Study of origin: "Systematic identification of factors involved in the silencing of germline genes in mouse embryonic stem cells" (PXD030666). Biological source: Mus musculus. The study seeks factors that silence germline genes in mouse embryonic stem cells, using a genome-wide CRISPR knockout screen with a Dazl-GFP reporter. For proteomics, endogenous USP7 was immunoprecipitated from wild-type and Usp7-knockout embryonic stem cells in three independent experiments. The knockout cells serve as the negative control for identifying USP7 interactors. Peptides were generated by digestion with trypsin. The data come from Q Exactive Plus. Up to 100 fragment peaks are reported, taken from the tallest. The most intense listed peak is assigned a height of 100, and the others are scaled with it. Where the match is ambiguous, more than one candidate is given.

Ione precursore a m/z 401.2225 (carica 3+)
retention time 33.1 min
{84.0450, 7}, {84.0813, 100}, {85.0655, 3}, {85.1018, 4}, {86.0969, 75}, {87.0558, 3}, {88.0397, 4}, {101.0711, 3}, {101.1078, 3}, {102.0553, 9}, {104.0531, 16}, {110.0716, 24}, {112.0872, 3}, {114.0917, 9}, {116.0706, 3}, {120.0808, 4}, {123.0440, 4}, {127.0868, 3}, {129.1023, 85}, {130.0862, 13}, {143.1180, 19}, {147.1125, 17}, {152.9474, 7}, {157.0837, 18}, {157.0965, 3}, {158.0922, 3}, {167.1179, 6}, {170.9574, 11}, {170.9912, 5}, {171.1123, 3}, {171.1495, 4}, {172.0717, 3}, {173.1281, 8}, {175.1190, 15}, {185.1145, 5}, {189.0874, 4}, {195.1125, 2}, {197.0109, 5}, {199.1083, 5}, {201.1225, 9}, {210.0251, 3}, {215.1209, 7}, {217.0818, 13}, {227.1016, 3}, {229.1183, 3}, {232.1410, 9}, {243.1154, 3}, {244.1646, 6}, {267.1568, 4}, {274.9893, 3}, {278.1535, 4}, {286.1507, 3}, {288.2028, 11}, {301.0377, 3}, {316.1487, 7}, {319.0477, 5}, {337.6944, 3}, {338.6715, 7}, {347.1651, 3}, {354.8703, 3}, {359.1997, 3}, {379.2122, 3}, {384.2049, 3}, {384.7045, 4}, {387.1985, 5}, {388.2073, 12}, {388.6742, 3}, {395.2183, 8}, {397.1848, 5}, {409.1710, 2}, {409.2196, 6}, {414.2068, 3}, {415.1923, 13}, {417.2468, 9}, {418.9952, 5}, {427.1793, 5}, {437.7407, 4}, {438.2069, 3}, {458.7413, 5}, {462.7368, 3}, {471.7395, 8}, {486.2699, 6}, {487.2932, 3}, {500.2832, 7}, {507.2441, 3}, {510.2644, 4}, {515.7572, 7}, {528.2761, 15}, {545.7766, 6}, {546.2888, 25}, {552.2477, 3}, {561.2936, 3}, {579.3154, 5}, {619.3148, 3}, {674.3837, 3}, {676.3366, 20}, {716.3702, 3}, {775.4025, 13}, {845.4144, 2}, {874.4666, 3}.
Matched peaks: {"y1 +R": 175.1190, "y2 +I": 288.2028, "y3 +E": 417.2468, "y4 +E": 546.2888, "y5 +K": 674.3837, "y5(2+)": 337.6944, "b2 +ER": 286.1507, "b3 +E": 415.1923, "b4 +L": 528.2761, "y1-NH3": 158.0922, "b3-H2O": 397.1848, "b4-H2O": 510.2644, "b6-H2O(2+)": 384.2049, "a1": 102.0553, "a3": 387.1985, "a4": 500.2832, "prec-H2O(3+)": 395.2183, "Imm-E-H2O": 84.0450, "Imm-K-NH3": 84.0813, "Imm-L/I": 86.0969, "Imm-K": 101.1078, "Imm-R-NH3": 112.0872}
Assignment: ERELKEEIR
Match confidence: almost certain
Modifications: none
Chemical formula: C50H88N16O18
Calculated monoisotopic mass: 1200.6463 Da
Error: -0.5 ppm
Bond coverage: 7 of 8
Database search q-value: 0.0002
Protein: Centrosomal protein of 131 kDa (Cep131, Q62036)
Protein's organism: Mus musculus
Neutral mass: 1200.646 Da
Order not shown by the fragments: E1-R2
Looks chimeric with: LSEVVGSGKDGR/3 at m/z 401.88, with b2 201.1225, y2 232.1410, y3 347.1651, y6 619.3148, y7 676.3366, y8 775.4025